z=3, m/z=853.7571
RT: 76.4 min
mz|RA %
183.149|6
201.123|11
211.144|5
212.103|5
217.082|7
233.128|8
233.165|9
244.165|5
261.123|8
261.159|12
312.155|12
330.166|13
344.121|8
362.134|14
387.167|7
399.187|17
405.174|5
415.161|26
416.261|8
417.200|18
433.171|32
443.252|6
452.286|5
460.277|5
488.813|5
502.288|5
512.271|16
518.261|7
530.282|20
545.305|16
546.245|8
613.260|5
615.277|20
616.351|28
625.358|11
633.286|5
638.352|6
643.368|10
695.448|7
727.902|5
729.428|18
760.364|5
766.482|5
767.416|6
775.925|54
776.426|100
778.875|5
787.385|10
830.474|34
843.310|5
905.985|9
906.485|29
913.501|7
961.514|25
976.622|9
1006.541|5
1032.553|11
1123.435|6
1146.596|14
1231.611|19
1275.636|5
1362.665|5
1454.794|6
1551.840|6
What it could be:
- SISEIIIDDPNSENAMTLAEQLR, probability 98%
Modifications: none | Calculated monoisotopic mass: 2558.2534 Da | Error: -1.5 ppm | Bonds covered: 14 of 22 | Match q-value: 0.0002 | Protein: PDZ domain-containing protein (PSYICH_LOCUS8393, A0A9P0D251) | Position in protein: 307-329 | Precursor neutral mass: 2558.249 Da | Order not shown by the fragments: S1-I2, S3-E4, I7-D9, P10-N11, L18-A19, Q21-R23
Peak assignments: y3 416.261, y4 545.305, y6 729.428, y7 830.474, y8 961.514, y9 1032.553, y10 1146.596, y11 1275.636, y12 1362.665, y14²⁺ 787.385, b2 201.123, b4 417.200, b5 530.282, b6 643.368, y14-NH3²⁺ 778.875, b4-H2O 399.187, b5-H2O 512.271, b6-H2O 625.358, a5 502.288, int(ISE-H2O) 312.155, int(ISE) 330.166, int(ISEI) 443.252, int(PNSENA) 613.260

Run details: Derived from Psylliodes chrysocephalus. The proteins underwent trypsin digestion. Setup: Q Exactive, HCD.